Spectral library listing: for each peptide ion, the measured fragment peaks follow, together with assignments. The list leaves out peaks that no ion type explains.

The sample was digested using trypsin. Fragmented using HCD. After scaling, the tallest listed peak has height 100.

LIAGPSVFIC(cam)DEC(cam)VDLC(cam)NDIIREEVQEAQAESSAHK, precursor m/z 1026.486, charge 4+
(199.18,78) a2
(227.18,36) b2
(276.06,10) internal C(cam)D
(284.17,16) y2
(298.21,14) b3
(355.23,10) b4
(405.11,15) internal C(cam)DE
(529.27,21) y5
(584.77,11) y11-NH3²⁺
(620.38,24) b7-H2O
(638.39,29) b7
(658.31,27) y6
(729.35,52) y7
(785.46,28) b8
(840.39,16) y8-NH3
(857.41,46) y8
(898.54,24) b9
(906.45,18) y16²⁺
(910.44,29) y9-H2O
(928.45,46) y9
(954.48,15) y17-NH3²⁺
(962.99,18) y17²⁺
(1020.50,19) y18²⁺
(1057.49,34) y10
(1058.57,11) b10
(1069.13,11) y27³⁺
(1077.52,43) y19²⁺
(1149.03,15) y20-NH3²⁺
(1157.54,75) y20²⁺
(1168.53,11) y11-NH3
(1185.55,27) y11
(1250.23,17) y32³⁺
(1250.57,48) y32³⁺+i
(1263.09,21) y22-NH3²⁺
(1271.59,100) y22²⁺
(1284.62,20) y12
(1302.63,17) b12
(1312.62,11) y23-NH3²⁺
(1321.13,43) y23²⁺
(1401.14,27) y24²⁺
(1465.67,16) y25²⁺
(1523.18,21) y26²⁺
(1594.68,13) y27-NH3²⁺
(1603.19,33) y27²⁺
(1659.73,17) y28²⁺
(1733.27,18) y29²⁺
Confidence: confident, 99%

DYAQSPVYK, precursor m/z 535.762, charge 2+
(129.10,5) y1-H2O
(130.09,2) y1-NH3
(136.08,10) imm(Y)
(147.11,8) y1
(169.13,2) internal PV-CO
(197.13,3) internal PV
(200.10,4) internal AQ
(251.10,100) a2
(261.09,2) b2-H2O
(279.10,29) b2
(284.16,3) internal SPV
(287.13,2) internal AQS
(292.17,2) y2-H2O
(310.18,12) y2
(350.13,5) b3
(352.19,2) y6-H2O²⁺
(360.19,2) internal PVY
(409.25,1) y3
(447.22,2) internal SPVY
(506.30,20) y4
(565.22,2) b5
(575.32,3) y5-H2O
(593.33,28) y5
(703.38,6) y6-H2O
(704.36,13) y6-NH3
(721.39,17) y6
(774.41,3) y7-H2O
(775.40,2) y7-NH3
(792.42,55) y7
Confidence: confident, 99%

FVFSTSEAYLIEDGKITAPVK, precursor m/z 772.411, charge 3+
(197.13,3) internal PV
(207.11,5) internal FS-CO
(219.15,100) a2
(235.11,7) internal FS
(247.14,46) b2
(288.12,6) internal SEA
(343.23,21) y3
(389.17,3) internal TSEA
(394.21,6) b3
(414.27,9) y4
(515.32,8) y5
(585.84,4) y11²⁺
(628.40,7) y6
(642.38,4) y12²⁺
(723.91,7) y13²⁺
(759.43,9) y14²⁺
(813.52,13) y8
(823.95,5) y15²⁺
(824.46,6) y15²⁺+i
(867.47,12) y16²⁺
(908.99,3) y17-H2O²⁺
(917.99,12) y17²⁺
(918.49,15) y17²⁺+i
(928.55,16) y9
(952.99,4) y18-NH3²⁺
(961.51,17) y18²⁺
(1035.04,33) y19²⁺
(1039.58,4) y10-H2O
(1057.59,44) y10
(1170.67,45) y11
(1283.75,29) y12
(1446.82,22) y13
(1517.85,11) y14
(1646.90,3) y15
Confidence: confident, 99%

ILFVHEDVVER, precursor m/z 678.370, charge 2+
(120.08,32) imm(F)
(175.12,14) y1
(199.18,29) a2
(227.18,45) b2
(374.24,32) b3
(442.22,60) y7²⁺
(491.75,23) y8²⁺
(502.30,16) y4
(565.28,43) y9²⁺
(617.32,22) y5
(621.83,25) y10²⁺
(746.37,49) y6
(883.43,100) y7
(982.49,42) y8
(1129.56,51) y9
Confidence: confident, 99%